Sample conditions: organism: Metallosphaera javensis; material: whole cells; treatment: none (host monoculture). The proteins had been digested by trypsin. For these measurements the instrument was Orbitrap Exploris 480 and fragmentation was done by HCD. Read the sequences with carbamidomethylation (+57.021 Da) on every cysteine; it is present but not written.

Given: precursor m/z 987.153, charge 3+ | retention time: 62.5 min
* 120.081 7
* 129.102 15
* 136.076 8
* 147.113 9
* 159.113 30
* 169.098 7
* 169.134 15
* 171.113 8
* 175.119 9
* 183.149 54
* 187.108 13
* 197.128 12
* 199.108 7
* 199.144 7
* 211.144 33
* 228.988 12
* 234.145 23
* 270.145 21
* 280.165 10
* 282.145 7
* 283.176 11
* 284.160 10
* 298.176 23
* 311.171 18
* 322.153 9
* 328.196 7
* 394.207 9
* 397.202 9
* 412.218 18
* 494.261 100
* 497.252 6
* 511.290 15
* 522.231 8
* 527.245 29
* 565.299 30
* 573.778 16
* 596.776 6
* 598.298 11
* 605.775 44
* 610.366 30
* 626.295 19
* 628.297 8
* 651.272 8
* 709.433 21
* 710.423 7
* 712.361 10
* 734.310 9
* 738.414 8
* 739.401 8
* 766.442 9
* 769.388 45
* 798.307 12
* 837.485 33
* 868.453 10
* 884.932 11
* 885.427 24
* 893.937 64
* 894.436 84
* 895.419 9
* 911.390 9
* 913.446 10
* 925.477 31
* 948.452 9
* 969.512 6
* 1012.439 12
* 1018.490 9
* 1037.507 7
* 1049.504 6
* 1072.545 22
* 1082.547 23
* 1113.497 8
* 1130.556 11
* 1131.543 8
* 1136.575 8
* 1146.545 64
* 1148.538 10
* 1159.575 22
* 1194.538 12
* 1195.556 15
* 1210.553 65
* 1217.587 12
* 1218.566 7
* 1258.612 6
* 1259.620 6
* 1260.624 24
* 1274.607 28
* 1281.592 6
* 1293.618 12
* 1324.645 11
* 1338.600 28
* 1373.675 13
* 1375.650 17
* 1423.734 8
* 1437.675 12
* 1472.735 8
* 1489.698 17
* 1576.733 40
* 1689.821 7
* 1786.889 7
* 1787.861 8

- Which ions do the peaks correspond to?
  y1 175.119, y2 322.153, y4 522.231, y5 651.272, y6 798.307, y7 911.390, y8 1012.439, y9 1113.497, y10 1210.553, y10^2 605.775, y11 1281.592, y12 1338.600, y13 1437.675, b2 187.108, b8 913.446, b11^2 598.298, b12 1324.645, b13 1423.734, b13^2 712.361, y6-CH4SO 734.310, y10-CH4SO 1146.545, y10-CH4SO^2 573.778, y10-H2O^2 596.776, y11-CH4SO 1217.587, y12-CH4SO 1274.607, y13-CH4SO 1373.675, y14-CH4SO 1472.735, b2-H2O 169.098, b3-H2O 270.145, b8-H2O 895.419, b10-H2O 1049.504, a2 159.113, internal TPV-H2O 280.165, internal PGK 283.176, internal TPV 298.176, internal PVN 311.171, internal TPVN 412.218, internal PVNW 497.252, internal PGKEV 511.290, internal PVNWE 626.295

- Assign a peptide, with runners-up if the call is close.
  VSTPVNWEPGKEVVVGAPTTLM(ox)EAEM(ox)R (prob. 0.99)
Probably mixed in: SVPLSNDTSFGVGFAPYSK (2+), giving y1 147.113, y2 234.145, b3 284.160, y4 494.261, y5 565.299, y7 769.388, y8 868.453, y9 925.477, y10 1072.545, y11 1159.575, y12 1260.624, y13 1375.650, y14 1489.698, y15 1576.733